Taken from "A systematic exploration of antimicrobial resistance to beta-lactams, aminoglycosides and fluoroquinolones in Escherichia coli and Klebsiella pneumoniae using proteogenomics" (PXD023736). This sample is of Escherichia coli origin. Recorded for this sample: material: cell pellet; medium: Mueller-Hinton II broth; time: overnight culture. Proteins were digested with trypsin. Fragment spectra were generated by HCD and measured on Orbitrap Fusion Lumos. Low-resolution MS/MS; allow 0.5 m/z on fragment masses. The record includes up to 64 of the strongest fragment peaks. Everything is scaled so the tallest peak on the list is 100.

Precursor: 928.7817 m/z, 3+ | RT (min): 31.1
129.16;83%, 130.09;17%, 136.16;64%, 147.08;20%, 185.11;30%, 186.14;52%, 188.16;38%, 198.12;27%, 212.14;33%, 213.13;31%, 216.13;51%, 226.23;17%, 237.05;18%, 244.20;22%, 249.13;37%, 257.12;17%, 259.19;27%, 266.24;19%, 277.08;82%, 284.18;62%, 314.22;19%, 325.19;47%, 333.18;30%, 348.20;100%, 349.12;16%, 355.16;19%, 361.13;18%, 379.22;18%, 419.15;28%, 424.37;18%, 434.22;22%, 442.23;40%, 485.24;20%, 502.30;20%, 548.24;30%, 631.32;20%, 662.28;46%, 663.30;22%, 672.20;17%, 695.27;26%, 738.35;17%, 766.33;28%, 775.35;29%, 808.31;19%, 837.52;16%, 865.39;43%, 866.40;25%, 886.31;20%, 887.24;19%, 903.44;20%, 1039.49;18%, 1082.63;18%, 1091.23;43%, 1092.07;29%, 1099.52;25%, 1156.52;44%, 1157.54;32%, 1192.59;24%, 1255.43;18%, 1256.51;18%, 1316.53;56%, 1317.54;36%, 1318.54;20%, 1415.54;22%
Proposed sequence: M[Oxidation]EAAGKPTDKPNLVC[Carbamidomethyl]GPVQIC[Carbamidomethyl]W[Dioxidation]HK
Probability correct: 0.90
Molecular formula: C119H190N34O37S3; Calculated monoisotopic mass: 2783.3193 Da; Precursor error: +1.4 ppm
Assignments:
129.16;83% = y_1-H2O, 130.09;17% = ?, 136.16;64% = ?, 147.08;20% = y_1, 185.11;30% = ?, 186.14;52% = ?, 188.16;38% = ?, 198.12;27% = ?, 212.14;33% = ?, 213.13;31% = ?, 216.13;51% = ?, 226.23;17% = ?, 237.05;18% = ?, 244.20;22% = ?, 249.13;37% = a_2, 257.12;17% = ?, 259.19;27% = ?, 266.24;19% = y_2-H2O, 277.08;82% = b_2, 284.18;62% = y_2, 314.22;19% = ?, 325.19;47% = ?, 333.18;30% = ?, 348.20;100% = b_3, 349.12;16% = ?, 355.16;19% = ?, 361.13;18% = ?, 379.22;18% = ?, 419.15;28% = b_4, 424.37;18% = ?, 434.22;22% = ?, 442.23;40% = ?, 485.24;20% = y_3-NH3, 502.30;20% = y_3, 548.24;30% = y_13+++, 631.32;20% = ?, 662.28;46% = y_4, 663.30;22% = y_4 M+1, 672.20;17% = ?, 695.27;26% = ?, 738.35;17% = ?, 766.33;28% = ?, 775.35;29% = y_5, 808.31;19% = ?, 837.52;16% = ?, 865.39;43% = ?, 866.40;25% = ?, 886.31;20% = y_6-NH3, 887.24;19% = ?, 903.44;20% = y_6, 1039.49;18% = ?, 1082.63;18% = ?, 1091.23;43% = y_18++, 1092.07;29% = ?, 1099.52;25% = y_8, 1156.52;44% = y_9, 1157.54;32% = y_9 M+1, 1192.59;24% = ?, 1255.43;18% = ?, 1256.51;18% = b_12, 1316.53;56% = y_10, 1317.54;36% = y_10 M+1, 1318.54;20% = ?, 1415.54;22% = y_11